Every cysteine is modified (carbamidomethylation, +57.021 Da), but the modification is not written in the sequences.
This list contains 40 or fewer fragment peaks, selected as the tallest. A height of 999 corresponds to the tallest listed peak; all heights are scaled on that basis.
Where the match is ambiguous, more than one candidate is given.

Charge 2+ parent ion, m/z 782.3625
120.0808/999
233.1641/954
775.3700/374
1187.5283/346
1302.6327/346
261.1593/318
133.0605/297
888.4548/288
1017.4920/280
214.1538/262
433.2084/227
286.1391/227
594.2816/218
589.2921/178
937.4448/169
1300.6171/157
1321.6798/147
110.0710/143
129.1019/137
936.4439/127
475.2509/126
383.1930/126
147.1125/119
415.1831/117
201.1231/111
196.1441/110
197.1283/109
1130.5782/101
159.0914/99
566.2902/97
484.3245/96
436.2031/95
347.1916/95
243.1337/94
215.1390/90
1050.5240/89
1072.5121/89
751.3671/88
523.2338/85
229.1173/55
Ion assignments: y1 +N at 133.0605, b2 +LD at 229.1173, b5 +DIH at 594.2816, b9 at 1072.5121, b10 +D at 1187.5283, b11 +L at 1300.6171, a2 at 201.1231, a5 at 566.2902, imm(H) at 110.0710, imm(F) at 120.0808
Putative peptide: LDDIHPFYADLMN
Estimated confidence: near certain
Competing matches: -
Precursor error: +1.9 ppm | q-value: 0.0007 | Neutral mass: 1562.710 Da | Specificity: one end was not made by the enzyme | Order not shown by the fragments: L1-D2, D3-H5, P6-A9

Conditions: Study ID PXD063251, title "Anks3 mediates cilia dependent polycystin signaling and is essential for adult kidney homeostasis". Origin (species): Mus musculus. Anti-Anks3 immunoprecipitation with Protein G magnetic beads; SDS-PAGE, 75 kDa band excised, in-gel reduction, alkylation and trypsin digestion; nanoACQUITY C18 nanoLC, Orbitrap HCD MS/MS, label-free quantitation, triplicate injections. Sample details: strain: Pkd1 flox/flox; Pax8rtTA; TetOCre; material: primary kidney cell culture; extract: anti-Anks3 immunoprecipitate, 75 kDa gel band. Digestion enzyme: trypsin. The mass spectrometer used for acquisition was Q Exactive Plus.